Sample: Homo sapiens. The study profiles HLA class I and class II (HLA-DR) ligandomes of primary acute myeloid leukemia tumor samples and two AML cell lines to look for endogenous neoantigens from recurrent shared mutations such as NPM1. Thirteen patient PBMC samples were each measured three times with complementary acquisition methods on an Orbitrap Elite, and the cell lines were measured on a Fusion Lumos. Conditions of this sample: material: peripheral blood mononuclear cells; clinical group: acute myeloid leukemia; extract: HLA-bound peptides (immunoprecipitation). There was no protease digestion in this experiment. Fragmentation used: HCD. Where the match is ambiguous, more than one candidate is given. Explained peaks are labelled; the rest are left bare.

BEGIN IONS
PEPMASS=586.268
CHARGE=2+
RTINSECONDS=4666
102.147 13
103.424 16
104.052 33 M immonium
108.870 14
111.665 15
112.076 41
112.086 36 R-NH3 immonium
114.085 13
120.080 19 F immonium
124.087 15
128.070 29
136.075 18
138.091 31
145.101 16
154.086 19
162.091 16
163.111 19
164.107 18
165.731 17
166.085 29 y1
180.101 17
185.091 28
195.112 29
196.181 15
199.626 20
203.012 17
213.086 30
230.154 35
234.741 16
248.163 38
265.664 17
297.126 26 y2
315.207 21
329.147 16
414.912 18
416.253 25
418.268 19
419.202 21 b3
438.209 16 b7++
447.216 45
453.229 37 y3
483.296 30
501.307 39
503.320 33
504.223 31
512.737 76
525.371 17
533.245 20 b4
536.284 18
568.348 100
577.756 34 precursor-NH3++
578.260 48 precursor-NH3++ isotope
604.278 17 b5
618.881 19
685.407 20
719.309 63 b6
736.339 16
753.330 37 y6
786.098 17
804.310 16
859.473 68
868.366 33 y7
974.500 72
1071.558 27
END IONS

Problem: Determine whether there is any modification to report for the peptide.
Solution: No modification to report.

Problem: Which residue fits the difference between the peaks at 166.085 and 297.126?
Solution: For a gap of 131.041, the match is methionine (M), with residue mass 131.040.

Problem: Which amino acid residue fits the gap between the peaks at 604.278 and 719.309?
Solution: The difference is 115.031, which corresponds to aspartate (D), residue mass 115.027.

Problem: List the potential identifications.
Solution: {"RFDNADRMF": "very strong"}

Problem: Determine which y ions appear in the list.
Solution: y1, y2, y3, y6 and y7.

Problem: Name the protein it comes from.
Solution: Protein FAN (NSMAF, Q92636), residues 417 to 425.